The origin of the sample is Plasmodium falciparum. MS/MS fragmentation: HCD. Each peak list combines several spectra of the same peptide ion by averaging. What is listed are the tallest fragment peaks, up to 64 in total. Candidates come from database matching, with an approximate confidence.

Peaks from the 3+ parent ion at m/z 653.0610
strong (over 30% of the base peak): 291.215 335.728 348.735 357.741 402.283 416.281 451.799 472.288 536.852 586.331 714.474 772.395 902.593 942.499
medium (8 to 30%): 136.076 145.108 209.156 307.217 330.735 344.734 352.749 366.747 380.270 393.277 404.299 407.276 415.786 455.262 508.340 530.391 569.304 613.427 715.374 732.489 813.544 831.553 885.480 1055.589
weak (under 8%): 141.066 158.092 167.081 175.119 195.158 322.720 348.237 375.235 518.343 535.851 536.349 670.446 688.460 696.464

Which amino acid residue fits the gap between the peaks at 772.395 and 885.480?
gap=113.085; residue=leucine or isoleucine (L/I); residue mass=113.084

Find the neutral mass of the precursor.
Mass (neutral) 1956.161 Da, computed as (m/z − 1.00728) × 3.

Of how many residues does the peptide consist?
16 residues.

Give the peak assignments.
[(145.11, "whole tag"), (158.09, "y1-NH3"), (175.12, "y1"), (209.16, "b1²⁺"), (307.22, "b3-H2O²⁺"), (357.74, "b4-H2O²⁺"), (366.75, "b4²⁺"), (375.24, "y3"), (407.28, "b5-H2O²⁺"), (416.28, "b5²⁺"), (451.80, "b6²⁺"), (455.26, "y4-NH3"), (472.29, "y4"), (508.34, "b7²⁺"), (530.39, "b2"), (536.85, "b8²⁺"), (569.30, "y5-NH3"), (586.33, "y5"), (613.43, "b3-H2O"), (714.47, "b4-H2O"), (715.37, "y6"), (732.49, "b4"), (772.40, "y7"), (813.54, "b5-H2O"), (831.55, "b5"), (885.48, "y8"), (902.59, "b6"), (942.50, "y9"), (1055.59, "y10")]

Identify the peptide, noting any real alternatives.
(itraq4)-K(itraq4)LTTVALGLGENPSLR
Reliability: confident

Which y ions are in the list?
y1, y3, y4, y5, y6, y7, y8, y9 and y10.

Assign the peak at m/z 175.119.
m/z: 175.119 | Ion: y1 | Description: the last residue (R), charge 1+

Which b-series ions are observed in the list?
b1, b2, b4, b5, b6, b7 and b8.